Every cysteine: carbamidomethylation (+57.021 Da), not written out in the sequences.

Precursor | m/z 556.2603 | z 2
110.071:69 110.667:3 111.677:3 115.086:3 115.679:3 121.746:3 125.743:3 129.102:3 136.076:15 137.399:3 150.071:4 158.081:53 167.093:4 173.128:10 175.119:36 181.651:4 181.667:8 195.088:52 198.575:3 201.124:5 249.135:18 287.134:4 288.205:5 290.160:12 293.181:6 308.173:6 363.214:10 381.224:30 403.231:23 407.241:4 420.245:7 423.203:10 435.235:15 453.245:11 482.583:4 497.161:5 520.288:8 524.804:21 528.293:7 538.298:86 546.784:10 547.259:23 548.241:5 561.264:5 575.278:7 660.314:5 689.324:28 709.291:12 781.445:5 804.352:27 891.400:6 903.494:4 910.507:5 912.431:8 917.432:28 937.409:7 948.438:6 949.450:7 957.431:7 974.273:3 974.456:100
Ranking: {"HGLDNGDLDR": "99%"}
Mods: none
Formula: C44H70N16O18
Theoretical neutral mass: 1110.5054 Da
Mass error: +0.6 ppm
Bonds covered: 7 of 9
Protein: Possible conserved protein CpsA (cpsA, O06347)
Location: 256-265
Taxon: Mycobacterium tuberculosis
Measured neutral mass: 1110.506 Da
Residues the ladder does not order: G6-D7, L8-D9
What each peak is:
110.071 69 imm. H
110.667 3 unknown
111.677 3 unknown
115.086 3 unknown
115.679 3 unknown
121.746 3 unknown
125.743 3 unknown
129.102 3 unknown
136.076 15 unknown
137.399 3 unknown
150.071 4 unknown
158.081 53 unknown
167.093 4 a2
173.128 10 unknown
175.119 36 y1
181.651 4 unknown
181.667 8 unknown
195.088 52 b2
198.575 3 unknown
201.124 5 unknown
249.135 18 unknown
287.134 4 unknown
288.205 5 unknown
290.160 12 b3-H2O
293.181 6 unknown
308.173 6 b3
363.214 10 unknown
381.224 30 unknown
403.231 23 y3
407.241 4 unknown
420.245 7 unknown
423.203 10 b4
435.235 15 unknown
453.245 11 unknown
482.583 4 unknown
497.161 5 unknown
520.288 8 unknown
524.804 21 unknown
528.293 7 unknown
538.298 86 unknown
546.784 10 unknown
547.259 23 precursor-H2O^2
548.241 5 unknown
561.264 5 unknown
575.278 7 y5
660.314 5 unknown
689.324 28 y6
709.291 12 b7
781.445 5 unknown
804.352 27 y7
891.400 6 unknown
903.494 4 unknown
910.507 5 unknown
912.431 8 unknown
917.432 28 y8
937.409 7 b9
948.438 6 unknown
949.450 7 unknown
957.431 7 y9-NH3
974.273 3 unknown
974.456 100 y9

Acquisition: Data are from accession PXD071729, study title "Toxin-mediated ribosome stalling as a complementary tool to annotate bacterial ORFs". The sample analysed here came from Mycobacterium tuberculosis H37Rv. Proteins were cut into peptides with trypsin. Measurements were performed with Orbitrap Eclipse as the instrument.